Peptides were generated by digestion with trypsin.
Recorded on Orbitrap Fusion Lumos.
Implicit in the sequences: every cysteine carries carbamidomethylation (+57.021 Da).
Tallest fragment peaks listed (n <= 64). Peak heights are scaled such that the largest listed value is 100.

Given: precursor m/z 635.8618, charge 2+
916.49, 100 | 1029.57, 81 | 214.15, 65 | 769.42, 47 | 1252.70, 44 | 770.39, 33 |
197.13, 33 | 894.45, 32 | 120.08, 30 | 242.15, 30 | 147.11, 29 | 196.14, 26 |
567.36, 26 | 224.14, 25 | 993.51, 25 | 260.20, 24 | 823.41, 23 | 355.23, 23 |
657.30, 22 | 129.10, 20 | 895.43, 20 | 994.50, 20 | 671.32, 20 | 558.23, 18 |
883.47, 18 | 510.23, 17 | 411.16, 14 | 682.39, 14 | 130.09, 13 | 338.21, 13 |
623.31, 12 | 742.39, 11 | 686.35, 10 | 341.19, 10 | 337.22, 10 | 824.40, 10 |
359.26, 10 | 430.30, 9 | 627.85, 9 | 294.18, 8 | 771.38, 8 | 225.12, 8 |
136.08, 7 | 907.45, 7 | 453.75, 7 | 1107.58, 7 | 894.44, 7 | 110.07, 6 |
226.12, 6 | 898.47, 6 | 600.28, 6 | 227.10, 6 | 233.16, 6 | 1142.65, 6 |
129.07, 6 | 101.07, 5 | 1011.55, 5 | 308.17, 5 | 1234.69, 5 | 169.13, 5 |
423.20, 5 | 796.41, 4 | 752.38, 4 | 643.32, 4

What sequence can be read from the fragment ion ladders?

The neutral mass of the precursor (m/z 635.8618, 2+) is 1269.709 Da.

Series: y; read from: C-terminus; start: water plus a proton (19.018):
y1 147.11: +128.09 = K
y2 260.20: +113.09 = L/I
y3 359.26: +99.06 = V
y4 430.30: +71.04 = A
y5 567.36: +137.06 = H
y6 682.39: +115.03 = D
y7 769.42: +87.03 = S
y8 916.49: +147.07 = F
y9 1029.57: +113.08 = L/I
y10 1142.65: +113.08 = L/I
From: last y ion; to: whole peptide (MH+); difference: 128.07 = Q

With a proton (1.007) as the starting point, the b ladder from the N-terminus reads:
b2 242.15: +241.14 = a gap consistent with L/I + Q
b3 355.23: +113.08 = L/I

This spectrum was matched to QLLFSDHAVLK, which has a computed mass of 1269.708 Da. The masses do not tell L from I, so that choice is not read from the ladders.

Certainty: secure, 99%
Explained peaks: 916.49 is y8+, 1029.57 is y9+, 214.15 is a2+, 769.42 is y7+, 894.45 is b8-H2O+, 120.08 is F immonium, 242.15 is b2+, 147.11 is y1+, 567.36 is y5+, 224.14 is b2-H2O+, 993.51 is b9-H2O+, 260.20 is y2+, 823.41 is b7-H2O+, 355.23 is b3+, 129.10 is y1-H2O+, 895.43 is b8-NH3+, 994.50 is b9-NH3+, 411.16 is internal SDHA, 682.39 is y6+, 130.09 is y1-NH3+, 338.21 is b3-NH3+, 686.35 is b6-H2O+, 337.22 is b3-H2O+, 824.40 is b7-NH3+, 359.26 is y3+, 430.30 is y4+, 225.12 is b2-NH3+, 1107.58 is b10-NH3+, 110.07 is H immonium, 898.47 is y8-H2O+, 1142.65 is y10+, 101.07 is a1+, 1011.55 is y9-H2O+, 308.17 is internal HAV, 423.20 is internal DHAV